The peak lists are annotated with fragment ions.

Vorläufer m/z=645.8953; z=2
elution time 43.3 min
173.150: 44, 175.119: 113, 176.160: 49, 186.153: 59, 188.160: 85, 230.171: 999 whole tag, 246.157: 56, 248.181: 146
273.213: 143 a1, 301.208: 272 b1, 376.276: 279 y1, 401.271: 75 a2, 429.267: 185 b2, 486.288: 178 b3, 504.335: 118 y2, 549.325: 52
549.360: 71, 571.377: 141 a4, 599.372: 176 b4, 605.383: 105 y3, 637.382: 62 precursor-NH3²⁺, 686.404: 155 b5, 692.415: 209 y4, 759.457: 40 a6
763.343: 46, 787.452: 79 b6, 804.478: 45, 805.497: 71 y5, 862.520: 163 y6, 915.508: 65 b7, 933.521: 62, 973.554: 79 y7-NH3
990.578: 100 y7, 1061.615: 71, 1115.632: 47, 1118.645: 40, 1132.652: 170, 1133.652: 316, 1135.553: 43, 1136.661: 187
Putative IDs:
  (+229.16)-AQGLSTQK(+229.16) | 99%
Molecular formula: C50[13C]8H101N13[15N]2O17; Backbone bonds with an ion: 7 of 7; From protein: EG331392 protein (Gm5124, B2RQA0); Location: 98-105; Residues whose order the peaks leave open: none

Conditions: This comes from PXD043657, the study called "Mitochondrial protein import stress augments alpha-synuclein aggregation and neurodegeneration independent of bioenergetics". Organism: Mus musculus. Recorded for this sample: material: spinal cord, Triton X-100 insoluble fraction; extract: 0.5% Triton X-100 insoluble fraction. Protein cleavage by trypsin. The instrument used was Orbitrap Fusion Lumos.